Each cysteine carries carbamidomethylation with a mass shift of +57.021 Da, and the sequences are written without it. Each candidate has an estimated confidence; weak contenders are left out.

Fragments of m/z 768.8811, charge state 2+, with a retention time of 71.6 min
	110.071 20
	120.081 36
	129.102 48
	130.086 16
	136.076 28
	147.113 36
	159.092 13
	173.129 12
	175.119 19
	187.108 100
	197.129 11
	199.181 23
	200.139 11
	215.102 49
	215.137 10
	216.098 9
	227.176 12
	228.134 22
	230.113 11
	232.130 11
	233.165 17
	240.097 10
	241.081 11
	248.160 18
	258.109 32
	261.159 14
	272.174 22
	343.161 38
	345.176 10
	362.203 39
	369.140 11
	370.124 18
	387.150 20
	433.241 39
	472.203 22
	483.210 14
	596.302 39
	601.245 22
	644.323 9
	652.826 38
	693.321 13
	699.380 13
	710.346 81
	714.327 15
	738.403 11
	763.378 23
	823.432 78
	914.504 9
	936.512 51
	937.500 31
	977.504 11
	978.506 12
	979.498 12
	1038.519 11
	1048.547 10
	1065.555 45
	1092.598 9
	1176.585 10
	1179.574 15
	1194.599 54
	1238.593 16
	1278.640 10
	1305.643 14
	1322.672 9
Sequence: DVQEELLNYANTK
Match confidence: confident, 99%
Modified residues: none | Cleavages seen: 11 of 12 | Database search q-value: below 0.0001 | Protein: phosphoserine transaminase (100116064, A0A7M7LLB6) | Location: 26-38 | Stretches of unproven order: D1-V2
Explained peaks:
129.10	y(1)-18
130.09	y(1)-17
136.08	imm. Y
147.11	y(1)
187.11	a(2)
199.18	int LL-28
200.14	int VQ-28
215.10	b(2)
216.10	int NT
227.18	int LL
228.13	int VQ
230.11	int QE-28
240.10	int QE-18
248.16	y(2)
258.11	int QE
343.16	b(3)
345.18	y(3)-17
362.20	y(3)
369.14	int QEE-18
387.15	int QEE
433.24	y(4)
472.20	b(4)
596.30	y(5)
601.25	b(5)
652.83	y(11)-18^2+
693.32	y(6)-17
710.35	y(6)
714.33	b(6)
823.43	y(7)
936.51	y(8)
1065.56	y(9)
1176.59	y(10)-18
1194.60	y(10)

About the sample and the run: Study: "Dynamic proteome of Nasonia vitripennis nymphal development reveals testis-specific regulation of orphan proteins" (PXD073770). Sampled organism(s): Nasonia vitripennis. The digest was prepared with trypsin. The mass spectrometer used for acquisition was Q Exactive HF.